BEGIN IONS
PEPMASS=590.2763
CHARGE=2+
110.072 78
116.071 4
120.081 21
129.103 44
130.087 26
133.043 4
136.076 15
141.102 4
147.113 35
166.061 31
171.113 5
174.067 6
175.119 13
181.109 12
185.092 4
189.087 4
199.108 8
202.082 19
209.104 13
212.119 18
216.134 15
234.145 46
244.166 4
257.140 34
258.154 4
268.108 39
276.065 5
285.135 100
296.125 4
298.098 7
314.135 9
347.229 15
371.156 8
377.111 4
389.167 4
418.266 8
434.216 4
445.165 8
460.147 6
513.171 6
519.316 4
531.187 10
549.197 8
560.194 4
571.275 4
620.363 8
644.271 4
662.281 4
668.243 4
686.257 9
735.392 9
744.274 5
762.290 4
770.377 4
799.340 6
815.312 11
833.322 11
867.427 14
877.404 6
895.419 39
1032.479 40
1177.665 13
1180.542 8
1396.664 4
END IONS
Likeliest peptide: FHC[+57.0215]DTTALSK
Estimated confidence: confident, 99%
Modified residues: carbamidomethylation on C3; Chemical formula: C50H78N14O17S; Calculated monoisotopic mass: 1178.5390 Da; Mass error: -0.8 ppm; Cleavages seen: 9 of 9; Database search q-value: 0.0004; Residues whose order the peaks leave open: none
Fragment annotation:
  110.07 H immonium
  120.08 F immonium
  129.10 y1-H2O
  130.09 y1-NH3
  133.04 C(cam) immonium
  147.11 y1
  216.13 y2-H2O
  234.15 y2
  257.14 a2
  276.07 int. C[+57.0215]D
  285.14 b2
  298.10 int. HC[+57.0215]
  347.23 y3
  377.11 int. C[+57.0215]DT
  389.17 int. DTTA
  418.27 y4
  445.17 b3
  519.32 y5
  560.19 b4
  620.36 y6
  735.39 y7
  744.27 b6-H2O
  762.29 b6
  815.31 b7-H2O
  833.32 b7
  877.40 y8-H2O
  895.42 y8
  1032.48 y9

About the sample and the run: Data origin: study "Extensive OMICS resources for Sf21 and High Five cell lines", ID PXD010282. Species listed for the study: Spodoptera frugiperda and Trichoplusia ni. Recorded for this sample: strain: Sf21; material: cells; extract: tryptic peptides, high pH reversed-phase prefractionated; method: MaxQuant Andromeda peak list, HCD FTMS. Proteolysis was carried out with trypsin. Note that fragments of known charge are reported as if singly charged.